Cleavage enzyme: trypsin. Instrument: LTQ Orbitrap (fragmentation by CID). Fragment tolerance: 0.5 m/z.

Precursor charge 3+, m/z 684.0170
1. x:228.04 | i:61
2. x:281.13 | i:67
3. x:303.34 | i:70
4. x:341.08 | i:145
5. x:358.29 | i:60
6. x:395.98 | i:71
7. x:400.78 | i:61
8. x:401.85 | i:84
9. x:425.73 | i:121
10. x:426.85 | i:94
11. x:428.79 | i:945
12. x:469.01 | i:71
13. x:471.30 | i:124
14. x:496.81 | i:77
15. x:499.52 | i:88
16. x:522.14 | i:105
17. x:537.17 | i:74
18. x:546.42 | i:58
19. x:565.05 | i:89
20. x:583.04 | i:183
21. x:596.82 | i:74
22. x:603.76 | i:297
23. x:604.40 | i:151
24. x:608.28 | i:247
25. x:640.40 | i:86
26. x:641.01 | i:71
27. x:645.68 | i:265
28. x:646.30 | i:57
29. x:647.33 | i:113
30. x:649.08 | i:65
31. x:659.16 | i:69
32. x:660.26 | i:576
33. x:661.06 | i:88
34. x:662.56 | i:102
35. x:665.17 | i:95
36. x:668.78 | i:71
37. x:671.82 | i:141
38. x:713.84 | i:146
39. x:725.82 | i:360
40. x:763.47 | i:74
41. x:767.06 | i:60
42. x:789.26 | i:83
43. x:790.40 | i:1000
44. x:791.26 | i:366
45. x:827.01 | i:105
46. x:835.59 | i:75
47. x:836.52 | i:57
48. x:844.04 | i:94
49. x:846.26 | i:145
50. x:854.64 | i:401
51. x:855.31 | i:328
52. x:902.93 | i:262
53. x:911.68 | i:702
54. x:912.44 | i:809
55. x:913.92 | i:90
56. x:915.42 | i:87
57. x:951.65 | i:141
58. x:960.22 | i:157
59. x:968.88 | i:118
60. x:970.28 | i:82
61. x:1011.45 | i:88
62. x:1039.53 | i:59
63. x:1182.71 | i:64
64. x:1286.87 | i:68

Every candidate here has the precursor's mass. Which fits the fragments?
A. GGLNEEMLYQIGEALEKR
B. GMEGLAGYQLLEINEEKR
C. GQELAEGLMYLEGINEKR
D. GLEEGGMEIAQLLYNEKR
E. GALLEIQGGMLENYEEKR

Candidate A, GGLNEEMLYQIGEALEKR. Matched b and y ions by option: 14 for A, 2 for B, 5 for C, 3 for D and 4 for E.

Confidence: 0.99
Matched peaks: b3 (228.04) | y2 (303.34) | y7 2+ (401.85) | b5 (471.30) | y9 2+ (522.14) | y10 2+ (603.76) | y16 3+ (646.30) | y11 2+ (660.26) | y17 3+ (665.17) | y12 2+ (725.82) | y13 2+ (790.40) | y14 2+ (854.64) | y15-H2O 2+ (902.93) | y15 2+ (912.44) | y8 (915.42) | y16 2+ (968.88)